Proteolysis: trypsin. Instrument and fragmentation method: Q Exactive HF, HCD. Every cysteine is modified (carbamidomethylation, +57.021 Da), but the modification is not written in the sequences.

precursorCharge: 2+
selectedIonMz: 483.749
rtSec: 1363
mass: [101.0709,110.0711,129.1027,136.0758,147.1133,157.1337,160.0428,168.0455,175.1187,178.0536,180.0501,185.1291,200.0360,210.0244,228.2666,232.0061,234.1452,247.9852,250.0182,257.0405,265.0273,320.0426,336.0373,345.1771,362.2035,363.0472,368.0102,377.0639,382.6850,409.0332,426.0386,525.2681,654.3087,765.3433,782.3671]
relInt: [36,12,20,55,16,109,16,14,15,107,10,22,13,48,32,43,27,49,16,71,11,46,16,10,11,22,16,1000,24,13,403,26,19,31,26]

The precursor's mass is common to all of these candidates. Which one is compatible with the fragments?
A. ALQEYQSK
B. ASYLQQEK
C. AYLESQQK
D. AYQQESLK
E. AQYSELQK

Candidate A. Ion types: b and y; matched: 7 for A, 1 for B, 1 for C, 1 for D and 1 for E.

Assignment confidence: 99%
Interpreted peaks: immonium Q = 101.0709; y1-H2O = 129.1027; immonium Y = 136.0758; y1 = 147.1133; a2 = 157.1337; b2 = 185.1291; y2 = 234.1452; y3-NH3 = 345.1771; y3 = 362.2035; y6-H2O²⁺ = 382.6850; y4 = 525.2681; y5 = 654.3087; y6-NH3 = 765.3433; y6 = 782.3671